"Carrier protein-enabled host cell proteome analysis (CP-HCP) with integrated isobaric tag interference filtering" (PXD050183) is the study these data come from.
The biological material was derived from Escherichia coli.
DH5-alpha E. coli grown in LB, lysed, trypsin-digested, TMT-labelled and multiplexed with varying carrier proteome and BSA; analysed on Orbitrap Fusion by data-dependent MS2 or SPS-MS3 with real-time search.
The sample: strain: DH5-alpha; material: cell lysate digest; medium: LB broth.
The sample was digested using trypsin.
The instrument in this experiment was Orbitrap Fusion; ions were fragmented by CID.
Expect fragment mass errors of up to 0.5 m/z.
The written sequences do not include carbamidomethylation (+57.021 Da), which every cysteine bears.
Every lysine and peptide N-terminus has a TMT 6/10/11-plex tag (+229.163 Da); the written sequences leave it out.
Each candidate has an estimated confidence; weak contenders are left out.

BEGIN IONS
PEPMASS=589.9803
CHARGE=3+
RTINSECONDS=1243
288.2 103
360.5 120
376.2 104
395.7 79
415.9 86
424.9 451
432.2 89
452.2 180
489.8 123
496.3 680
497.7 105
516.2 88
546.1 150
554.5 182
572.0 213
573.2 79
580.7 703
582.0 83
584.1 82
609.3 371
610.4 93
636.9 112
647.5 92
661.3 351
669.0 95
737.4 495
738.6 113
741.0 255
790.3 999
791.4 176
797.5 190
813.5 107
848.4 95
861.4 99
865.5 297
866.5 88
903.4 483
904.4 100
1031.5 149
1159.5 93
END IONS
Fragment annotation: 288.2 is y2+ +LR; 496.3 is y4+ +AH; 609.3 is y5+ +I; 737.4 is y6+ +Q; 865.5 is y7+ +Q; 489.8 is y8++ +L; 554.5 is y9++ +E; 669.0 is y11++ +ND; 432.2 is b2+ +SD; 661.3 is b4+ +ND; 790.3 is b5+ +E; 395.7 is b5++; 903.4 is b6+ +L; 452.2 is b6++; 1031.5 is b7+ +Q; 516.2 is b7++; 1159.5 is b8+ +Q; 580.7 is b8++; 636.9 is b9++ +I; 741.0 is b11++ +AH; 797.5 is b12++ +L; 584.1 is precursor-H2O+++; 610.4 is y5+ 13C; 791.4 is b5+ 13C; 866.5 is y7+ 13C; 904.4 is b6+ 13C
Top candidate: SDNDELQQIAHLR
Match confidence: 99%
Mods: only the fixed ones | Formula: C71[13C]4H123N22[15N]O26 | Monoisotopic mass: 1766.9114 Da | Precursor mass error: +4.3 ppm | Cleavages seen: 9 of 12 | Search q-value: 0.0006 | Protein match: Pyridoxine/pyridoxamine 5'-phosphate oxidase (pdxH, Q8X647) | Protein positions: 2-14 | Residues the ladder does not order: S1-D2, N3-D4, A10-H11